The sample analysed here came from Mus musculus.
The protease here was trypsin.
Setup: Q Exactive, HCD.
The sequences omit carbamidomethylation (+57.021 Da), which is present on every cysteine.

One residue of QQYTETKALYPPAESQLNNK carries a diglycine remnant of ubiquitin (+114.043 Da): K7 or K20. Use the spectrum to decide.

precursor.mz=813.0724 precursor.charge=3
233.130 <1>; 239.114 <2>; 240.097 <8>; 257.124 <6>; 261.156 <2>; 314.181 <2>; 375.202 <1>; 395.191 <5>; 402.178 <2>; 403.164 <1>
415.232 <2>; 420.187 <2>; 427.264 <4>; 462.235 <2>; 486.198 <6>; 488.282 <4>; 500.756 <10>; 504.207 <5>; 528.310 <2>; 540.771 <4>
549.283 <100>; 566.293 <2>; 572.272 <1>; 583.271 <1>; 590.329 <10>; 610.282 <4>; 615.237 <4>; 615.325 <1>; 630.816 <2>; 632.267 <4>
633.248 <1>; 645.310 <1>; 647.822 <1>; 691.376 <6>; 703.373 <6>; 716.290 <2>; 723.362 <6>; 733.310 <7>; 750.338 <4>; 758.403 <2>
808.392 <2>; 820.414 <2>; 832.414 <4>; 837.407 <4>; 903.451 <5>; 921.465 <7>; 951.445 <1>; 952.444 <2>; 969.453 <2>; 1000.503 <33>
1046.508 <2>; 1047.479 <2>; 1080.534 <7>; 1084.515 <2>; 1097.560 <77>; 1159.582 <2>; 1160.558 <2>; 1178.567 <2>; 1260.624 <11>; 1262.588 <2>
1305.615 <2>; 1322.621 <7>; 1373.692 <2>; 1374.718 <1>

So it is K7: QQYTETK[+114.0429]ALYPPAESQLNNK. K7, not K20, is consistent with y10 2+ at 549.283, y10 at 1097.560 and y11 at 1260.624.

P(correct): 0.99
What each peak is: 239.114 b2-H2O; 240.097 b2-NH3; 257.124 b2; 261.156 y2; 314.181 int. K[+114.0429]A; 375.202 y3; 395.191 int. PPAE; 402.178 b3-H2O; 403.164 b3-NH3; 415.232 int. TK[+114.0429]A; 420.187 b3; 427.264 int. K[+114.0429]AL; 488.282 y4; 500.756 y9 2+; 504.207 b4-NH3; 528.310 int. TK[+114.0429]AL; 540.771 y10-NH3 2+; 549.283 y10 2+; 590.329 int. K[+114.0429]ALY; 610.282 int. PPAESQ; 630.816 y11 2+; 632.267 b5-H2O; 633.248 b5-NH3; 703.373 y6; 733.310 b6-H2O; 832.414 y7; 903.451 y8; 1000.503 y9; 1047.479 b8-NH3; 1080.534 y10-NH3; 1097.560 y10; 1159.582 b9-H2O; 1160.558 b9-NH3; 1260.624 y11; 1373.692 y12